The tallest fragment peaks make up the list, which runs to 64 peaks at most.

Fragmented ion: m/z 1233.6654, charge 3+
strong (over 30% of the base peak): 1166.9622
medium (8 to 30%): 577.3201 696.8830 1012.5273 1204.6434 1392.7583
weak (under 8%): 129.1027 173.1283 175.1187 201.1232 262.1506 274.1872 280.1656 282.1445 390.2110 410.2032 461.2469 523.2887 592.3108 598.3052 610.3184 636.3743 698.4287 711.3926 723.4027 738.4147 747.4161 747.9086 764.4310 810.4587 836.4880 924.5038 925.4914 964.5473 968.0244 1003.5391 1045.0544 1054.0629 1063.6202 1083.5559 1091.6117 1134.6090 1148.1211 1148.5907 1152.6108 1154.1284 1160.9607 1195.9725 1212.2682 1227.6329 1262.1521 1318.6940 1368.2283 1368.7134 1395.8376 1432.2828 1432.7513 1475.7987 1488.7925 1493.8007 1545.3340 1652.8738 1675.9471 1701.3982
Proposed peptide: LSPPSGALLQVLDLRDPQFSATPVLASDVIHAQSR
Chance of being right: 99%
Mods: none; Monoisotopic mass: 3697.9792 Da; Explained intensity: 74%; Bonds covered: 24 of 34; From protein: Serine/threonine-protein kinase MRCK gamma (CDC42BPG, Q6DT37); Position in protein: 988-1022; Protein's organism: Homo sapiens; Neutral mass: 3697.974 Da
Assignments:
175.12	y1
262.15	y2
390.21	y3
461.25	y4
598.31	y5
711.39	y6
810.46	y7
925.49	y8
1012.53	y9
1083.56	y10
1392.76	y13
696.88	y13^2
1493.80	y14
747.42	y14^2
1204.64	y22^2
1262.15	y23^2
1318.69	y24^2
1368.23	y25^2
1488.79	y27^2
1545.33	y28^2
1652.87	y31^2
1701.40	y32^2
1134.61	y32^3
1166.96	y33^3
1195.97	y34^3
201.12	b2
610.32	b7
723.40	b8
836.49	b9
964.55	b10
1063.62	b11
1675.95	b16
1154.13	b22^2
1475.80	y14-H2O
1003.54	y19-H2O^2
280.17	b3-H2O
592.31	b7-H2O
173.13	a2
282.14	internal SPP
410.20	internal PPSGA
523.29	internal PPSGAL

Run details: The biological material was derived from Homo sapiens. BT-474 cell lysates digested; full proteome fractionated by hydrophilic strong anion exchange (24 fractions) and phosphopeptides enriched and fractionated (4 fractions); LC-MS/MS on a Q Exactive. The proteins were cleaved with trypsin. Fragmentation = HCD.